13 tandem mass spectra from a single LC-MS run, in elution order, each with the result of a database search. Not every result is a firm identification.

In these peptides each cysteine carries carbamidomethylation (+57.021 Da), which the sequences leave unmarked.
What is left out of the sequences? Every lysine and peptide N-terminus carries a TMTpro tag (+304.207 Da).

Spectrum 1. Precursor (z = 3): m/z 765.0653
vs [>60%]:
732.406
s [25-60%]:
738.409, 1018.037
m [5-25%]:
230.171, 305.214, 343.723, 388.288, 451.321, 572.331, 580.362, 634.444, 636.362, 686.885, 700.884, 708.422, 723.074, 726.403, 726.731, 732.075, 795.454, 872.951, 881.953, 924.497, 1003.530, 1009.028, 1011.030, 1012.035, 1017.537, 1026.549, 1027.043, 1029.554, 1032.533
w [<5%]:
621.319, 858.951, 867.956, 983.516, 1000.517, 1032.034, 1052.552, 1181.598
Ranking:
1) RRS[+79.9663]QSIEQESQEK, probable
2) RRSQS[+79.9663]IEQESQEK, unlikely
Fragment ions (top candidate):
- 451.321: y1
- 580.362: y2
- 708.422: y3
- 795.454: y4
- 924.497: y5
- 1052.552: y6
- 1181.598: y7
- 621.319: b7^2
- 867.956: y12-H3PO4^2
- 343.723: b3-H3PO4^2
- 572.331: b7-H3PO4^2
- 636.362: b8-H3PO4^2
- 700.884: b9-H3PO4^2
- 872.951: b12-H3PO4^2
- 732.406: p-H3PO4^3
- 305.214: intact tag

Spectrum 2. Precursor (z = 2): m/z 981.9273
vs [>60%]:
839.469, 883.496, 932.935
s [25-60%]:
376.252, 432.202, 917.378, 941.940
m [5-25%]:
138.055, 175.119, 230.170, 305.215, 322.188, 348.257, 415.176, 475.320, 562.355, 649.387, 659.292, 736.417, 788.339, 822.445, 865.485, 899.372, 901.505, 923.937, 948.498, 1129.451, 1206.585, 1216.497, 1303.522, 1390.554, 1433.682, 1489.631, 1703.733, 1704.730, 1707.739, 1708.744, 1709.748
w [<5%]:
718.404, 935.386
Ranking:
1) AVSSSPDEETGS[+79.9663]PCR, probable
Fragment ions:
- 175.119: y1
- 432.202: y3
- 376.252: b1
- 475.320: b2
- 562.355: b3
- 649.387: b4
- 736.417: b5
- 948.498: b7
- 1206.585: b9
- 415.176: y3-NH3
- 659.292: y6-H3PO4
- 788.339: y7-H3PO4
- 917.378: y8-H3PO4
- 1129.451: y10-H3PO4
- 1216.497: y11-H3PO4
- 1303.522: y12-H3PO4
- 1390.554: y13-H3PO4
- 1489.631: y14-H3PO4
- 718.404: b5-H2O
- 1433.682: b12-H3PO4
- 348.257: a1
- 932.935: p-H3PO4^2
- 305.215: intact tag

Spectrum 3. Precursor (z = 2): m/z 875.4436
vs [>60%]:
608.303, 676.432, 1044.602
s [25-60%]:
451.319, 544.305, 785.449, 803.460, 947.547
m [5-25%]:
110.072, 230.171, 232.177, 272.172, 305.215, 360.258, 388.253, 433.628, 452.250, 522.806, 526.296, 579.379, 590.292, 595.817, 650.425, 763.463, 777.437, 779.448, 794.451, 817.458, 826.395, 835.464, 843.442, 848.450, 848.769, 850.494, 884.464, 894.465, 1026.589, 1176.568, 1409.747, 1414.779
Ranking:
1) M[+15.9949]SS[+79.9663]PPSSPQK, probable
2) M[+15.9949]S[+79.9663]SPPSSPQK, unlikely
Fragment ions (top candidate):
- 451.319: y1
- 579.379: y2
- 676.432: y3
- 763.463: y4
- 850.494: y5
- 947.547: y6
- 1044.602: y7
- 522.806: y7^2
- 452.250: b1
- 1026.589: y7-H2O
- 608.303: b3-H3PO4
- 843.442: p-CH4SO^2
- 305.215: intact tag

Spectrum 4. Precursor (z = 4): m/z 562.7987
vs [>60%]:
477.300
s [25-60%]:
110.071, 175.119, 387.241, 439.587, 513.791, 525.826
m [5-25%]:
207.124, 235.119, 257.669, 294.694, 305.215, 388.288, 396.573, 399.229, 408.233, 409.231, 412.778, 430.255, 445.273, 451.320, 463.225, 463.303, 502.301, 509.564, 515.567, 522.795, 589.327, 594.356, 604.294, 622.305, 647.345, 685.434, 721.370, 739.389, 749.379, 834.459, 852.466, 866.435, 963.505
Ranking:
1) SKEPHELVGSS[+79.9663]PHR, likely
2) SKEPHELVGS[+79.9663]SPHR, unlikely
Fragment ions (top candidate):
- 175.119: y1
- 409.231: y3
- 412.778: b2^2
- 477.300: b3^2
- 525.826: b4^2
- 594.356: b5^2
- 396.573: b5^3
- 439.587: b6^3
- 622.305: y6-H3PO4
- 721.370: y7-H3PO4
- 834.459: y8-H3PO4
- 963.505: y9-H3PO4
- 207.124: PH-CO internal
- 235.119: PH internal
- 110.071: imm. H
- 305.215: intact tag

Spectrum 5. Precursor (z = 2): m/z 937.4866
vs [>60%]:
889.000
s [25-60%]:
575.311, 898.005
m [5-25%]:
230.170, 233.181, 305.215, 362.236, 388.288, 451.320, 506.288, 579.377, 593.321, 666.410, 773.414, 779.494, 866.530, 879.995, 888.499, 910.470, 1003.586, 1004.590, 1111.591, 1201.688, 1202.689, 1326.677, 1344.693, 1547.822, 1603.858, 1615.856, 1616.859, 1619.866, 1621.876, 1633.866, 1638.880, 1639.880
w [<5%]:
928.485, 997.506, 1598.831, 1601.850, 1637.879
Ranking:
1) GSGS[+79.9663]PTHSLSQK, probable
2) GSGSPT[+79.9663]HSLSQK, unlikely
Fragment ions (top candidate):
- 451.320: y1
- 579.377: y2
- 666.410: y3
- 779.494: y4
- 866.530: y5
- 1003.586: y6
- 1201.688: y8
- 362.236: b1
- 506.288: b3
- 575.311: b4-H3PO4
- 773.414: b6-H3PO4
- 910.470: b7-H3PO4
- 997.506: b8-H3PO4
- 888.499: p-H3PO4^2
- 928.485: p-H2O^2
- 305.215: intact tag
- 1004.590: y6 M+1

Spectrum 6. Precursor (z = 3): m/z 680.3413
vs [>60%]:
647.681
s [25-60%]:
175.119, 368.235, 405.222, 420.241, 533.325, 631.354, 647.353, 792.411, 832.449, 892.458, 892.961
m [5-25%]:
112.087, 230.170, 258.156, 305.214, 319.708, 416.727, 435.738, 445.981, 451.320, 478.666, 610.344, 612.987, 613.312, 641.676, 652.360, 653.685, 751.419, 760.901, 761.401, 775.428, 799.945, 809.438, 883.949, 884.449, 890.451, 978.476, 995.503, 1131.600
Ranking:
1) ICTEQSNS[+79.9663]PPPIRR, unlikely
2) ICT[+79.9663]EQSNSPPPIRR, unlikely
3) ICTEQS[+79.9663]NSPPPIRR, unlikely
Fragment ions (top candidate):
- 175.119: y1
- 319.708: y5^2
- 368.235: y6^2
- 884.449: y7-H2O
- 883.949: b13-H3PO4^2
- 647.681: p-H3PO4^3
- 112.087: imm. R-NH3
- 305.214: intact tag

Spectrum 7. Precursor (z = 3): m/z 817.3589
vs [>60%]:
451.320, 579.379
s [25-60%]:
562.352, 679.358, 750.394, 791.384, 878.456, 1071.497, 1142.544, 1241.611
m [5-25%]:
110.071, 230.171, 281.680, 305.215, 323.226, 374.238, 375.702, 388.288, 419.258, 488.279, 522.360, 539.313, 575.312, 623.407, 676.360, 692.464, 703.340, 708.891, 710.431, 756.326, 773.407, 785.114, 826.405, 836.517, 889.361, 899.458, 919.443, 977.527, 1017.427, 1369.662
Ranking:
1) NS[+79.9663]STDQGS[+79.9663]DEEGSLQK, probable
2) NSS[+79.9663]TDQGS[+79.9663]DEEGSLQK, unlikely
Fragment ions (top candidate):
- 451.320: y1
- 579.379: y2
- 692.464: y3
- 836.517: y5
- 419.258: b1
- 889.361: b5
- 1017.427: b6
- 562.352: y2-NH3
- 281.680: y2-NH3^2
- 488.279: b2-H3PO4
- 575.312: b3-H3PO4
- 676.360: b4-H3PO4
- 756.326: b4-H2O
- 791.384: b5-H3PO4
- 919.443: b6-H3PO4
- 305.215: intact tag

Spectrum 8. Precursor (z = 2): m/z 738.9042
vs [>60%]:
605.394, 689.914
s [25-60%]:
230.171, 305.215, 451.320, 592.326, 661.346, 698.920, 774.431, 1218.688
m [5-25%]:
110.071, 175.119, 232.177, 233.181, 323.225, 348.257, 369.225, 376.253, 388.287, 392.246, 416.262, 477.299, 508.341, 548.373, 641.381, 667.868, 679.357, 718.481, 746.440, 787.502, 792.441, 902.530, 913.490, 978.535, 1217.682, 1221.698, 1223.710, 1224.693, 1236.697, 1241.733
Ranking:
1) ATDS[+79.9663]LPGK, confident
Fragment ions:
- 451.320: y1
- 508.341: y2
- 605.394: y3
- 718.481: y4
- 376.253: b1
- 477.299: b2
- 592.326: b3
- 787.502: y5-H3PO4
- 902.530: y6-H3PO4
- 661.346: b4-H3PO4
- 774.431: b5-H3PO4
- 348.257: a1
- 689.914: p-H3PO4^2
- 305.215: intact tag

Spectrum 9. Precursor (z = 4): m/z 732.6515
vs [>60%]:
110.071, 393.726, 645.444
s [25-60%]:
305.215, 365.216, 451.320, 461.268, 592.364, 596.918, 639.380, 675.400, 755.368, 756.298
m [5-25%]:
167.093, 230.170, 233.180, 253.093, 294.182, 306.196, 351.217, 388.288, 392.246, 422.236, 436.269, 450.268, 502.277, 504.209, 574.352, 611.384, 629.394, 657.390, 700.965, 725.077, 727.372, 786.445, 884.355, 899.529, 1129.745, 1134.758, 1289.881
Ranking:
1) SS[+79.9663]PVPYQDHDQPPVLKK, probable
Fragment ions:
- 451.320: y1
- 596.918: y5^2
- 1289.881: y6
- 645.444: y6^2
- 725.077: y13^3
- 392.246: b1
- 755.368: b4
- 700.965: y7-NH3^2
- 461.268: b2-H3PO4
- 657.390: b4-H3PO4
- 727.372: a4
- 253.093: DH internal
- 294.182: PVP internal
- 504.209: PYQD internal
- 756.298: PYQDHD internal
- 110.071: imm. H
- 305.215: intact tag

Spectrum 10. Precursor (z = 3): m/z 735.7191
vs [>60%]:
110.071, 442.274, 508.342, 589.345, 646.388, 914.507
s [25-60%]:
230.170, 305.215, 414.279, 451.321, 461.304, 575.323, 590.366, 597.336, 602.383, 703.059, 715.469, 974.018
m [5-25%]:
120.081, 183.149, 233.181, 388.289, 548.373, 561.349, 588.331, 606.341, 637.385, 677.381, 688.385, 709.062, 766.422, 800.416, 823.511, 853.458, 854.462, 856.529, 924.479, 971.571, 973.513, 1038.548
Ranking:
1) HFPLDLRTS[+79.9663]MDGK, likely
2) HFPLDLRT[+79.9663]SMDGK, unlikely
Fragment ions (top candidate):
- 451.321: y1
- 508.342: y2
- 442.274: b1
- 589.345: b2
- 914.507: b5
- 606.341: y3-NH3
- 924.479: y6-H3PO4
- 597.336: y8-H3PO4^2
- 677.381: b9-H3PO4^2
- 800.416: b11-H3PO4^2
- 414.279: a1
- 561.349: a2
- 703.059: p-H3PO4^3
- 110.071: imm. H
- 120.081: imm. F
- 305.215: intact tag

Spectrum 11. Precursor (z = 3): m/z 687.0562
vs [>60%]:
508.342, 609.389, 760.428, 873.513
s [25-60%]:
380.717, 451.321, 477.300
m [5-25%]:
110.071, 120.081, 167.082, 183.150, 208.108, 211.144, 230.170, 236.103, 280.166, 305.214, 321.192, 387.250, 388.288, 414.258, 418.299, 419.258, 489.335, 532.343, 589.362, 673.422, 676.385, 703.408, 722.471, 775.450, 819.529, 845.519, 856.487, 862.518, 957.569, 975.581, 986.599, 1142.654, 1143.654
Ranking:
1) NIGNGIISS[+79.9663]PLTGK, likely
2) NIGNGIIS[+79.9663]SPLTGK, unlikely
Fragment ions (top candidate):
- 451.321: y1
- 508.342: y2
- 609.389: y3
- 722.471: y4
- 819.529: y5
- 419.258: b1
- 532.343: b2
- 589.362: b3
- 703.408: b4
- 760.428: b5
- 873.513: b6
- 986.599: b7
- 975.581: y7-H3PO4
- 856.487: b6-NH3
- 1142.654: b9-H3PO4
- 845.519: a6
- 183.150: PL-CO internal
- 211.144: PL internal
- 305.214: intact tag
- 1143.654: b9-H3PO4 M+1

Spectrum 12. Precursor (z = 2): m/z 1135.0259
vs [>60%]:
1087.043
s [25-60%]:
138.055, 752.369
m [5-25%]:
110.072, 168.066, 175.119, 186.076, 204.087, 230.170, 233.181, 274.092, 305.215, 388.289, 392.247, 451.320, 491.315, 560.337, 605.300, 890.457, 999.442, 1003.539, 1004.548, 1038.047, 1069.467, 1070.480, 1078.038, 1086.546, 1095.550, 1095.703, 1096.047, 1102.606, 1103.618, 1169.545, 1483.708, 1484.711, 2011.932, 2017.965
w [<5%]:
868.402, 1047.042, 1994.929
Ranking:
1) SVS[+79.9663]ENSLVAMDFSGQTGR, likely
2) SVSENS[+79.9663]LVAMDFSGQTGR, unlikely
Fragment ions (top candidate):
- 175.119: y1
- 605.300: y6
- 752.369: y7
- 1069.467: y10
- 392.247: b1
- 491.315: b2
- 560.337: b3-H3PO4
- 890.457: b6-H3PO4
- 1003.539: b7-H3PO4
- 1102.606: b8-H3PO4
- 305.215: intact tag
- 1004.548: b7-H3PO4 M+1
- 1103.618: b8-H3PO4 M+1

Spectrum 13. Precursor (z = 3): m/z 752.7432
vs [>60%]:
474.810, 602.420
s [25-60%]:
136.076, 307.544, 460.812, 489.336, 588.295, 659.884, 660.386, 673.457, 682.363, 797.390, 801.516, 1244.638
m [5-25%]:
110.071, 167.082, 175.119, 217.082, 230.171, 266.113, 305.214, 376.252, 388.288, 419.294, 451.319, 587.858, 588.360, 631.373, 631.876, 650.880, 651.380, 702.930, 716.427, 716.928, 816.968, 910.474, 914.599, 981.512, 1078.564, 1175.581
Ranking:
1) ALIAQLPS[+79.9663]PAIDHEQLR, confident
Fragment ions:
- 175.119: y1
- 682.363: y5
- 797.390: y6
- 910.474: y7
- 981.512: y8
- 1078.564: y9
- 376.252: b1
- 489.336: b2
- 602.420: b3
- 673.457: b4
- 801.516: b5
- 914.599: b6
- 1244.638: y11-H3PO4
- 110.071: imm. H
- 305.214: intact tag

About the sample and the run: Sample from Homo sapiens. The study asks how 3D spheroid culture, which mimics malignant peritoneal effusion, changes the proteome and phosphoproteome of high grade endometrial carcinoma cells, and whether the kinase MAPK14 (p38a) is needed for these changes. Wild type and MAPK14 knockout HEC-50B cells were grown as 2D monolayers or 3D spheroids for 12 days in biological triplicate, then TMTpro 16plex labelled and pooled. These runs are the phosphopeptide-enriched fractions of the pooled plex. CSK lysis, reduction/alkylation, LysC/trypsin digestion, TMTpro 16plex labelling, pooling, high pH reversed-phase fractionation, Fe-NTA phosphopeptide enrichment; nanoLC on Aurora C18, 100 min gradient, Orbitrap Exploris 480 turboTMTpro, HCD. Digestion of the proteins employed trypsin. MS/MS on Orbitrap Exploris 480, fragmentation by HCD.